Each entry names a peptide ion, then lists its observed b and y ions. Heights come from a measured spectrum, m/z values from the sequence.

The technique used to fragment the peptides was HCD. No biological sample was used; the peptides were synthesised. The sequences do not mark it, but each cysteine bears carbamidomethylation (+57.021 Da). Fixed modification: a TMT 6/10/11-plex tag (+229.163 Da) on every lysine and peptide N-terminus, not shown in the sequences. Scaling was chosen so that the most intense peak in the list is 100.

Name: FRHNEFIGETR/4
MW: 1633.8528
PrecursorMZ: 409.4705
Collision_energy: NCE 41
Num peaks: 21
175.119 44 y1
224.138 1 b3^3
262.152 6 b4^3
267.173 10 b2^2
276.167 89 y2
305.166 4 b5^3
335.703 21 b3^2
361.695 6 y6^2
377.239 6 b1
392.724 51 b4^2
405.209 13 y3
426.217 5 y7^2
457.246 99 b5^2
462.231 100 y4
530.780 8 b6^2
533.340 18 b2
575.315 14 y5
670.399 2 b3
722.383 1 y6
784.442 4 b4
913.484 5 b5

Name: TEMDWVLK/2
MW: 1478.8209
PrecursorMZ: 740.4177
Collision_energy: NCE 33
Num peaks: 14
331.218 16 b1
376.276 45 y1
460.260 27 b2
489.360 42 y2
588.428 17 y3
591.301 12 b3
706.328 100 b4
774.508 74 y4
889.534 15 y5
892.407 30 b5
991.476 41 b6
1020.575 15 y6
1104.560 22 b7
1149.618 13 y7

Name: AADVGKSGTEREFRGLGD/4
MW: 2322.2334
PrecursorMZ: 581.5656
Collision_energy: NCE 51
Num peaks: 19
134.045 29 y1
191.066 18 y2
301.207 27 b1
372.244 22 b2
475.246 3 y8^2
487.271 100 b3
500.813 9 b6^2
510.960 1 b11^3
517.273 5 y5
544.329 4 b7^2
572.840 4 b8^2
586.340 8 b4
602.997 1 b13^3
623.364 1 b9^2
643.361 8 b5
664.341 12 y6
687.885 2 b10^2
793.384 6 y7
840.947 1 y13^2

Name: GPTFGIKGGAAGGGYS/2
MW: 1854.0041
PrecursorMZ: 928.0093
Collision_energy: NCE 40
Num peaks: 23
269.113 8 y2
287.192 100 b1
326.135 1 y3
384.244 9 b2
440.178 2 y5
485.292 40 b3
608.876 16 b8^2
632.361 39 b4
637.387 47 b9^2
672.906 42 b10^2
689.382 81 b5
708.424 23 b11^2
736.935 19 b12^2
765.446 24 b13^2
793.956 23 b14^2
802.466 39 b6
875.488 5 b15^2
1053.553 23 y10
1166.637 3 y11
1223.658 9 y12
1273.767 2 b9
1344.804 3 b10
1370.727 4 y13

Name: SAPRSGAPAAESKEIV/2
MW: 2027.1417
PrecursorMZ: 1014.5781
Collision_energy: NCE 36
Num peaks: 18
317.202 9 b1
388.239 17 b2
641.393 7 b4
717.471 5 y4
804.503 18 y5
820.962 29 y14^2
834.975 28 b13^2
856.484 13 b7
899.497 100 b14^2
933.545 6 y6
956.039 31 b15^2
1004.583 5 y7
1095.611 5 b10
1172.672 16 y9
1224.653 15 b11
1300.731 6 y11
1311.685 4 b12
1387.763 5 y12

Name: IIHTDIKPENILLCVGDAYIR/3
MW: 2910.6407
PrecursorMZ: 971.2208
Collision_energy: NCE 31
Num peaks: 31
175.119 36 y1
343.254 60 b1
456.338 47 b2
522.303 90 y4
593.397 18 b3
640.411 100 b7^2
694.352 10 y6
753.458 23 b9^2
793.420 10 y7
809.472 70 b5
810.480 40 b10^2
867.022 41 b11^2
922.556 10 b6
923.564 55 b12^2
980.106 31 b13^2
995.553 24 y15^2
1052.095 90 y16^2
1060.121 12 b14^2
1066.535 32 y9
1138.166 8 b16^2
1160.133 28 y18^2
1179.619 27 y10
1195.680 69 b17^2
1228.662 66 y19^2
1231.198 18 b18^2
1279.814 10 b7
1285.204 53 y20^2
1292.703 12 y11
1312.730 14 b19^2
1406.746 15 y12
1632.841 47 y14

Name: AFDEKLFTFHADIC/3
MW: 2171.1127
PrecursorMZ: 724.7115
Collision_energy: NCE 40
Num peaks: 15
179.048 46 y1
292.133 12 y2
301.207 14 b1
448.276 7 b2
525.305 54 b5^2
563.303 37 b3
581.847 65 b6^2
615.255 4 y5
655.381 70 b7^2
705.905 100 b8^2
779.440 59 b9^2
805.416 2 y11^2
847.969 3 b10^2
941.001 2 b12^2
1049.603 2 b5

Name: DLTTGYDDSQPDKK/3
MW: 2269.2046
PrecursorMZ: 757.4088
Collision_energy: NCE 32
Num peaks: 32
345.197 29 b1
367.270 99 y2^2
376.276 11 y1
458.281 18 b2
473.310 66 y4^2
537.340 9 y5^2
559.329 18 b3
580.856 100 y6^2
638.369 44 y7^2
660.377 14 b4
695.883 6 y8^2
717.398 18 b5
733.534 13 y2
777.414 5 y9^2
805.925 13 y10^2
848.561 4 y3
856.449 14 y11^2
880.461 11 b6
906.973 18 y12^2
945.613 42 y4
947.975 7 b13^2
963.515 16 y13^2
995.488 28 b7
1073.672 2 y5
1110.515 43 b8
1160.704 3 y6
1197.547 9 b9
1275.731 2 y7
1325.606 12 b10
1390.758 2 y8
1537.686 17 b12
1711.890 1 y11

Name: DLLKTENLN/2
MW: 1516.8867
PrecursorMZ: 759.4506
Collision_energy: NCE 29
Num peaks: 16
133.061 2 y1
246.145 1 y2
345.197 54 b1
360.188 2 y3
458.281 23 b2
464.815 28 b4^2
515.339 15 b5^2
571.365 22 b3
579.860 65 b6^2
636.882 100 b7^2
693.424 74 b8^2
928.623 3 b4
947.536 11 y6
1060.620 10 y7
1158.714 3 b6
1173.704 9 y8

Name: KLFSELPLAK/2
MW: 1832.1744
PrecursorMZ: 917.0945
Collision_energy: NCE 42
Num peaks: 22
376.276 74 y1
447.313 55 y2
532.331 35 b5^2
560.397 8 y3
587.428 98 b1
588.873 15 b6^2
637.400 3 b7^2
657.450 100 y4
693.942 2 b8^2
700.512 32 b2
770.534 19 y5
847.581 23 b3
899.576 4 y6
934.613 19 b4
986.608 7 y7
1063.655 72 b5
1133.677 5 y8
1176.739 30 b6
1246.761 5 y9
1273.792 6 b7
1386.876 6 b8
1457.913 4 b9

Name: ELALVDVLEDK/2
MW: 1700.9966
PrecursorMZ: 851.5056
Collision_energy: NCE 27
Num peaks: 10
359.213 25 b1
376.276 100 y1
472.297 25 b2
543.334 25 b3
656.418 25 b4
755.486 50 b5
832.498 50 y5
870.513 50 b6
1046.593 25 y7
1326.735 25 b10